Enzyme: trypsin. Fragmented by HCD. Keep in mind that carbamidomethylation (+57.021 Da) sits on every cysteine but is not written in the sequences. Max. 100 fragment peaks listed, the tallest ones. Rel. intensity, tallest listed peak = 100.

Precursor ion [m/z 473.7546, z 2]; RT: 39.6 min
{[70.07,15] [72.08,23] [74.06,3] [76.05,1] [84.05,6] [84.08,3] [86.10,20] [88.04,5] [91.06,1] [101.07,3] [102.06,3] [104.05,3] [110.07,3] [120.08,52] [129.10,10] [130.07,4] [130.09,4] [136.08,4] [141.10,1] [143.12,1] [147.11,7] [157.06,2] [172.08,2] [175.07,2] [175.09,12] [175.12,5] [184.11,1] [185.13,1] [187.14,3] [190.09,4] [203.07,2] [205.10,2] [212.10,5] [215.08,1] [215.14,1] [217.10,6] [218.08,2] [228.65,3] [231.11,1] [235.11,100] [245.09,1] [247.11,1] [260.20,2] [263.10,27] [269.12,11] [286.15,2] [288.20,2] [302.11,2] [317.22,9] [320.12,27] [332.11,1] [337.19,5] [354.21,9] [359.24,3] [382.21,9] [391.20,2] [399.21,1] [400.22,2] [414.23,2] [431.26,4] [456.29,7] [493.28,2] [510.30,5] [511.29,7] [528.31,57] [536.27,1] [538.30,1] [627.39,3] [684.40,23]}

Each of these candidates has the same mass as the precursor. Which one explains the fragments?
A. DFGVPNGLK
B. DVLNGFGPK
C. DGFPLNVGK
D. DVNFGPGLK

The answer is DFGVPNGLK, option A. Matched b and y fragment ions: 9 for A, 1 for B, 3 for C and 3 for D.

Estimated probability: 0.99
Annotated peaks: 235.11 (a(2)) | 528.31 (y(5)) | 120.08 (imm(F)) | 263.10 (b(2)) | 320.12 (b(3)) | 72.08 (imm(V)) | 684.40 (y(7)) | 86.10 (imm(L/I)) | 70.07 (imm(P)) | 269.12 (internal-PNG) | 129.10 (y(1)-H2O) | 317.22 (y(3)) | 382.21 (internal-PNGL) | 511.29 (y(5)-NH3) | 147.11 (y(1)) | 88.04 (a(1)) | 212.10 (internal-PN) | 431.26 (y(4)) | 130.09 (y(1)-NH3) | 627.39 (y(6)) | 84.08 (imm(K-NH3)) | 260.20 (y(2)) | 205.10 (internal-FG) | 302.11 (b(3)-H2O) | 414.23 (y(4)-NH3) | 184.11 (internal-PN-CO) | 245.09 (b(2)-H2O)